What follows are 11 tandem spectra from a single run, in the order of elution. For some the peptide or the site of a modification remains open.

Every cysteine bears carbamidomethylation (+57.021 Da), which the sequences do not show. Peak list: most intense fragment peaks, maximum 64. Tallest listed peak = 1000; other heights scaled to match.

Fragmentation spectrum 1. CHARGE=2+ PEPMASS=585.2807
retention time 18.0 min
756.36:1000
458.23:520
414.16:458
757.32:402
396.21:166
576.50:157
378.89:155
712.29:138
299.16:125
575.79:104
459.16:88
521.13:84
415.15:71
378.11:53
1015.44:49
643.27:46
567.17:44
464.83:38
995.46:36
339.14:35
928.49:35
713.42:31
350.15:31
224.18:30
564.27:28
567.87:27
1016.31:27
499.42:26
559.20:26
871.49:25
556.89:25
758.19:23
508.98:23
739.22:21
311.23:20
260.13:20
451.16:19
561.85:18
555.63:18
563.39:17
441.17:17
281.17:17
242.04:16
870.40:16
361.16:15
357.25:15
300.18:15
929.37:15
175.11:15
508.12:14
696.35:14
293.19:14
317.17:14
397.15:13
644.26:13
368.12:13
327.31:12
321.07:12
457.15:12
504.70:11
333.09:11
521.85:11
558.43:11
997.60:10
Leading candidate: GPSGDP(+15.99)GKPGER [0.75]
Marked peaks:
224.18 → b3-H2O
299.16 → b4
378.89 → y7²⁺
396.21 → b5-H2O
397.15 → b5-H2O M+1
414.16 → b5
415.15 → b5 M+1
458.23 → y4
459.16 → y4 M+1
464.83 → y9²⁺
556.89 → y11²⁺
567.17 → b7-NH3
576.50 → precursor-H2O²⁺
643.27 → y6
644.26 → y6 M+1
712.29 → b8
713.42 → b8 M+1
756.36 → y7
757.32 → y7 M+1
871.49 → y8
928.49 → y9
929.37 → y9 M+1
995.46 → b11
1015.44 → y10
1016.31 → y10 M+1

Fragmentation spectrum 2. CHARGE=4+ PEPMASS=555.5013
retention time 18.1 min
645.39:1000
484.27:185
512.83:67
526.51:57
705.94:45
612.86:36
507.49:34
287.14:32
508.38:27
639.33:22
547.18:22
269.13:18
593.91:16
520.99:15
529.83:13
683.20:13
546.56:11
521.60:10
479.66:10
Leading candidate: DGNP(+15.99)GSDGPPGRDGQP(+15.99)GHKGER [0.10]; alternatively DGNP(+15.99)GSDGPP(+15.99)GRDGQPGHKGER [0.10]; alternatively DGNPGSDGPP(+15.99)GRDGQP(+15.99)GHKGER [0.10]
The fragments leave the site open.
Marked peaks (best match):
484.27 → b11²⁺
645.39 → y19³⁺

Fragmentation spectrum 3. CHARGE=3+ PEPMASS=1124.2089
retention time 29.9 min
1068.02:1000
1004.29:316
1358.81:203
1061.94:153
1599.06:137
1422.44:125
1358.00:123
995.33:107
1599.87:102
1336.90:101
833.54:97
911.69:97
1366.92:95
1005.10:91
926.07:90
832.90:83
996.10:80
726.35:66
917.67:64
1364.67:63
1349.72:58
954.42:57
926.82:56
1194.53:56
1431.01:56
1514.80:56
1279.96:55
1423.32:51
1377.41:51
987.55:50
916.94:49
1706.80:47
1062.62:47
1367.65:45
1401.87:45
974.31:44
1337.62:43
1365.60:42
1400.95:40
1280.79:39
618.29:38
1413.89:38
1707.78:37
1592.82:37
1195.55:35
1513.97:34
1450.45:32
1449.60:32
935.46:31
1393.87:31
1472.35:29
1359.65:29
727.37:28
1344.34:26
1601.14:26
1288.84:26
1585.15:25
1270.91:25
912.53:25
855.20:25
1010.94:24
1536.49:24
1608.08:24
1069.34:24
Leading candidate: unidentified

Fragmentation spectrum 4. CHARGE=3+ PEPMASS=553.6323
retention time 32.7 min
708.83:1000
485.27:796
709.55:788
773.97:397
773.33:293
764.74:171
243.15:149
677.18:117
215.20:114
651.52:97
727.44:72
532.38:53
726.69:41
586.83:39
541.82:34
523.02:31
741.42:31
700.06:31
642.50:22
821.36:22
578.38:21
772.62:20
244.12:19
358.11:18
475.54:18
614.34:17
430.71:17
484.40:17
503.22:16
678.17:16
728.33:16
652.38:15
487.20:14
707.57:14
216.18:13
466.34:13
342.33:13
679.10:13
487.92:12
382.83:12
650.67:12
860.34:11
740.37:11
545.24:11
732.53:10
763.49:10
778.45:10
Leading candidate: IEDEQALGM(+15.99)QLQK(+6.02)K(+6.02) [0.90]
Marked peaks:
215.20 → a2
243.15 → b2
523.02 → y9²⁺
586.83 → y10²⁺
642.50 → y11-H2O²⁺
651.52 → y11²⁺
700.06 → y12-H2O²⁺
708.83 → y12²⁺
764.74 → y13-H2O²⁺ or y13-NH3²⁺
773.33 → y13²⁺

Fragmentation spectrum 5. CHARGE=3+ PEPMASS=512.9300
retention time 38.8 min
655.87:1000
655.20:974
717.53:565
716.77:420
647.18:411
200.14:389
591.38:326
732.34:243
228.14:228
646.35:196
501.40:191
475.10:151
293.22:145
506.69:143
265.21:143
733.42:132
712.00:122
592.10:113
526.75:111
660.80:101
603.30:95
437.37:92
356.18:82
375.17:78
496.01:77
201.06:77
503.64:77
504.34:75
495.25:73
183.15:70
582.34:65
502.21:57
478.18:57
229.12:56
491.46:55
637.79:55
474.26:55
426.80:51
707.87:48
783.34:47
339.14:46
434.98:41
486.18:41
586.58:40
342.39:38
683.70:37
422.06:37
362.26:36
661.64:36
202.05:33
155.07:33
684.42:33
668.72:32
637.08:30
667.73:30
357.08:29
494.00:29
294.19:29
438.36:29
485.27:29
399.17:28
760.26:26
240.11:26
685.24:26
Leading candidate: NLQEAEEWYK(+6.02)SK(+6.02) [0.99]
Marked peaks:
200.14 → a2
228.14 → b2
240.11 → y2
356.18 → b3
426.80 → y6²⁺
437.37 → y10³⁺
475.10 → y11³⁺
485.27 → b4
526.75 → y8²⁺
591.38 → y9²⁺
646.35 → y10-H2O²⁺
655.20 → y10²⁺
712.00 → y11²⁺

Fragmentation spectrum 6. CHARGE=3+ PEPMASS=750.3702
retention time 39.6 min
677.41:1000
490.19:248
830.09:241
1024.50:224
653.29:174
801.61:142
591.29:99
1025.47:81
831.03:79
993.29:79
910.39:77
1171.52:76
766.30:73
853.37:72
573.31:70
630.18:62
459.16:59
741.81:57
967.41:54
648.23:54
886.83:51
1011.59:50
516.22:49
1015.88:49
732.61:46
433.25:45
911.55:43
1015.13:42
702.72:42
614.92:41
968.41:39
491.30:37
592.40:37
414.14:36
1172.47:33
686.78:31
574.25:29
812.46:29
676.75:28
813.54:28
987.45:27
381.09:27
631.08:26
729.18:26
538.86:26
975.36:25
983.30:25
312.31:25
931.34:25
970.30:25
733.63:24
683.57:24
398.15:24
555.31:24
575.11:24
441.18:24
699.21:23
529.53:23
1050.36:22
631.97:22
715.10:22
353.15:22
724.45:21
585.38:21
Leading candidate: GYP(+15.99)GSIGPTGAAGAPGPHGSVGP(+15.99)AGK [0.20]; alternatively GYP(+15.99)GSIGPTGAAGAP(+15.99)GPHGSVGPAGK [0.15]
The fragments leave the site open.
Marked peaks (best match):
490.19 → y11²⁺
573.31 → b6-H2O
591.29 → b6
592.40 → b6 M+1
648.23 → b7
677.41 → y24³⁺
801.61 → y19²⁺
830.09 → y20²⁺

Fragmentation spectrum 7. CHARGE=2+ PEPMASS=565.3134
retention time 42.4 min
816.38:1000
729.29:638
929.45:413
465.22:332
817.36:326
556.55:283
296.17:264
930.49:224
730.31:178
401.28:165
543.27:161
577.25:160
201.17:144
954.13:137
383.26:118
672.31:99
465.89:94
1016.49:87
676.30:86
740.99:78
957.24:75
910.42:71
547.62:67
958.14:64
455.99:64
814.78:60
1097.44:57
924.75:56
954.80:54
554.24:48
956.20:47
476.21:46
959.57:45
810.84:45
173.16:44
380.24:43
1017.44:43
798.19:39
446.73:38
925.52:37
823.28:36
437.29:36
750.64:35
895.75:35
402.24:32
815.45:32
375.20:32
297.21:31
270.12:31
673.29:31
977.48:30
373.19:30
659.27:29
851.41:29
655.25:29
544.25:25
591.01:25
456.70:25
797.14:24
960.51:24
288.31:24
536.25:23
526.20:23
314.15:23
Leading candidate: LSISGEYNLK(+6.02) [0.99]
Marked peaks:
173.16 → a2
201.17 → b2
296.17 → b3-H2O
314.15 → b3
373.19 → a4
380.24 → y3
383.26 → b4-H2O
401.28 → b4
402.24 → b4 M+1
465.22 → y8²⁺
526.20 → y4-NH3
543.27 → y4
544.25 → y4 M+1
556.55 → precursor-H2O²⁺
655.25 → y5-NH3
672.31 → y5
673.29 → y5 M+1
729.29 → y6
730.31 → y6 M+1
816.38 → y7
817.36 → y7 M+1
929.45 → y8
930.49 → y8 M+1
977.48 → b9
1016.49 → y9
1017.44 → y9 M+1

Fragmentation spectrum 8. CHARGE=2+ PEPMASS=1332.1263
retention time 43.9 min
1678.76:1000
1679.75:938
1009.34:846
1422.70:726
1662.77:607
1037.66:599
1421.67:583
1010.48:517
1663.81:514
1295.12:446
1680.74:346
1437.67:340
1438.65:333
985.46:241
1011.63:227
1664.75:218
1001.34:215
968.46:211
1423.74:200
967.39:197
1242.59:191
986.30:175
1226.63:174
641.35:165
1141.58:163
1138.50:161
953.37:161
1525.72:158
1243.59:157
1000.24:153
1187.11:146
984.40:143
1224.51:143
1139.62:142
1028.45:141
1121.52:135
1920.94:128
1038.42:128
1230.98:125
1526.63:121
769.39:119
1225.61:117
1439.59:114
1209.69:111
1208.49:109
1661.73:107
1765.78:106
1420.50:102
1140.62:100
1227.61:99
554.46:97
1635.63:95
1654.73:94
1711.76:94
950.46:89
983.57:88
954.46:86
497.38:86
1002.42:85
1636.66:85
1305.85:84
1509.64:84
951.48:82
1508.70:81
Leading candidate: GFSGLQGPPGSP(+15.99)GSPGEQGPSGASGPAGPR [0.30]
Marked peaks:
497.38 → y5
641.35 → y7
769.39 → y9
953.37 → y11
954.46 → y11 M+1
967.39 → b11-H2O
968.46 → b11-NH3
985.46 → b11
986.30 → b11 M+1
1009.34 → y23²⁺
1037.66 → y24²⁺
1121.52 → y13-NH3
1138.50 → b13-NH3 or y13
1224.51 → b14-H2O
1242.59 → b14
1243.59 → b14 M+1
1421.67 → y16
1508.70 → y17
1509.64 → y17 M+1
1525.72 → b17
1526.63 → b17 M+1
1661.73 → y19-NH3
1678.76 → y19
1679.75 → y19 M+1
1765.78 → y20

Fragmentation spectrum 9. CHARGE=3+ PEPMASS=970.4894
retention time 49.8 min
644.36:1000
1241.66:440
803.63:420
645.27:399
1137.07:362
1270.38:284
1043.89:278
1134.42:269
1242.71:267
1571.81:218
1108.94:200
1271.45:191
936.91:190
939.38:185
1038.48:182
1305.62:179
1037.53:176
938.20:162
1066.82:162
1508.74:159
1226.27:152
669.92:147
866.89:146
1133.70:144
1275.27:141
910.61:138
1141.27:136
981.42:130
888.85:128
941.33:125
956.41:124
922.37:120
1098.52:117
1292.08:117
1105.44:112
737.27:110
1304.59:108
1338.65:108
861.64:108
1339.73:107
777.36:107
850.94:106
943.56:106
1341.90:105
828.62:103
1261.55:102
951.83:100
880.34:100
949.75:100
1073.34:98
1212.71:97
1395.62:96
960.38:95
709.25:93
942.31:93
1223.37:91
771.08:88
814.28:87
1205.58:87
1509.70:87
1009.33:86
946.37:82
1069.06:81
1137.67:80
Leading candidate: VGDVGPLGERGPP(+15.99)GPP(+15.99)GPP(+15.99)GEQGLP(+15.99)GIEGR [0.30]
Marked peaks:
644.36 → y6
645.27 → y6 M+1
669.92 → y13²⁺
803.63 → y16²⁺
936.91 → y19²⁺
1037.53 → b11
1133.70 → b24²⁺
1241.66 → y12
1242.71 → y12 M+1
1270.38 → y26²⁺
1275.27 → b27²⁺
1304.59 → b14
1338.65 → y13
1395.62 → y14
1508.74 → y15
1509.70 → y15 M+1
1571.81 → b17

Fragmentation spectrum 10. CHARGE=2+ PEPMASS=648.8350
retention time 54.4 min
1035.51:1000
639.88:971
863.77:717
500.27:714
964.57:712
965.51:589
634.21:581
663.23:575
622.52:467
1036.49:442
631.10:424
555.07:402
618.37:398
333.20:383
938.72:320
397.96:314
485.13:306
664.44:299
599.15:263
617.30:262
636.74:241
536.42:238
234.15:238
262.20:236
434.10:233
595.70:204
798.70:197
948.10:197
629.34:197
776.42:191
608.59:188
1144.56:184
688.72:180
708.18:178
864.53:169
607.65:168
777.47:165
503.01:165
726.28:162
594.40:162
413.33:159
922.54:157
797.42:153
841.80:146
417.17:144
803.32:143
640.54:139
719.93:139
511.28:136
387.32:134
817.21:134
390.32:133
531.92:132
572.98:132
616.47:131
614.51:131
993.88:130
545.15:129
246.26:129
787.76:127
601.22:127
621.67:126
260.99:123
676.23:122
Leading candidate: NFATSLYSM(+15.99)IK(+6.02) [0.99]
Marked peaks:
234.15 → a2
262.20 → b2
333.20 → b3
413.33 → y3
417.17 → b4-NH3
434.10 → b4
500.27 → y4
617.30 → b6-NH3
634.21 → b6
639.88 → precursor-H2O²⁺
663.23 → y5
776.42 → y6
797.42 → b7
863.77 → y7
964.57 → y8
1035.51 → y9
1036.49 → y9 M+1
1144.56 → b10

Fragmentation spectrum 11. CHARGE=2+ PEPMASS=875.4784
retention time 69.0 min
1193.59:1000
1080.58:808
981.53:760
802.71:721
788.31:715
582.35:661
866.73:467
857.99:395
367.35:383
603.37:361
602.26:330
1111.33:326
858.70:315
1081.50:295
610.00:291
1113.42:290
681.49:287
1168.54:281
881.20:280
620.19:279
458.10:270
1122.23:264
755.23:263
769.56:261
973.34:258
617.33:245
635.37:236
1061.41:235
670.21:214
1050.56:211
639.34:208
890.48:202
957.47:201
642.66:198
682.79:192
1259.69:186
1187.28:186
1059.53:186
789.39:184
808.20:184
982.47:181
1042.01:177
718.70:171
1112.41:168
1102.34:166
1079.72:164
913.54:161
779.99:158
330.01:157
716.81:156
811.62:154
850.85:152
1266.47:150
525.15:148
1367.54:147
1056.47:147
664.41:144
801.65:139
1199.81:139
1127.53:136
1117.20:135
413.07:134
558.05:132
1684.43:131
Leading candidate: VNDDIIVNWVNTTLK(+6.02) [0.80]
Marked peaks:
367.35 → y3
582.35 → y5
664.41 → y6-NH3
670.21 → b6
681.49 → y6
866.73 → precursor-H2O²⁺
981.53 → y8
982.47 → y8 M+1
1080.58 → y9
1081.50 → y9 M+1
1168.54 → b10
1193.59 → y10

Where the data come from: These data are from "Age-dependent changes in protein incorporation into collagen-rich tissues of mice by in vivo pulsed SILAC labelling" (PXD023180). The sample under study is from Mus musculus. The sample: treatment: pulsed SILAC heavy lysine diet. The enzyme used for digestion was trypsin. The experiment used CID for fragmentation. Low-resolution MS/MS; allow 0.5 m/z on fragment masses.